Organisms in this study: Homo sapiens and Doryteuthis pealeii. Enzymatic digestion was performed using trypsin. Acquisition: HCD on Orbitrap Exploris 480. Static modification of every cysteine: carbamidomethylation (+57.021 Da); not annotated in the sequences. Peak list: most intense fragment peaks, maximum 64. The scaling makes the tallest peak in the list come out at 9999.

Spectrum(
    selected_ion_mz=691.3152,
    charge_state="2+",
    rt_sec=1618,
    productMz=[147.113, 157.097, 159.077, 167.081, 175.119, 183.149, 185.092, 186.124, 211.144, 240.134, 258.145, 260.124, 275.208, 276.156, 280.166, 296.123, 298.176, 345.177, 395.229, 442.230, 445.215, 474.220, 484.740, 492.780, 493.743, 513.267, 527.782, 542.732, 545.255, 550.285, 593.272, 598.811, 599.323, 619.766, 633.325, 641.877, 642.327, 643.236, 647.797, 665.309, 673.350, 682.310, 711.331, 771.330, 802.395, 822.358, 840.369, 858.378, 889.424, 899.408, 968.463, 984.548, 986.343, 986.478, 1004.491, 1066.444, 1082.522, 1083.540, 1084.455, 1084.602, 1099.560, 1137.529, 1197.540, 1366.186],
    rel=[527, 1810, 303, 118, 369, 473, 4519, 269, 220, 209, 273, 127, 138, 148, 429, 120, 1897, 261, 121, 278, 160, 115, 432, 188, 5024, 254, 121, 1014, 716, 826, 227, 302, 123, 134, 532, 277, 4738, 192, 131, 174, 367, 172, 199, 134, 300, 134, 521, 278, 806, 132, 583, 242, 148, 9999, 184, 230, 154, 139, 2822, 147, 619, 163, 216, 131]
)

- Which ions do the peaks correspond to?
  147.113 y1, 157.097 a2, 167.081 b2-H2O, 183.149 int PI-CO, 185.092 b2, 211.144 int PI, 258.145 y2-H2O, 276.156 y2, 280.166 b3-H2O, 298.176 b3, 345.177 y3-H3PO4, 395.229 b4, 442.230 int PSEK, 445.215 y8-H3PO4++, 474.220 y4-H3PO4, 493.743 y9-H3PO4++, 513.267 int PSEKA, 542.732 y9++, 545.255 y5-H3PO4, 550.285 y10-H3PO4++, 598.811 y11-H3PO4++, 642.327 parent-H3PO4++, 643.236 y5, 647.797 y11++, 673.350 y6-H3PO4, 682.310 parent-H2O++, 771.330 y6, 802.395 y7-H3PO4, 889.424 y8-H3PO4, 986.478 y9-H3PO4, 1066.444 y9-H2O, 1084.455 y9, 1099.560 y10-H3PO4, 1197.540 y10

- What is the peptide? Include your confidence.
  SPIPSEKAES[Phospho]EK - high

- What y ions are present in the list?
  y1, y2, y5, y6, y9, y10 and y11.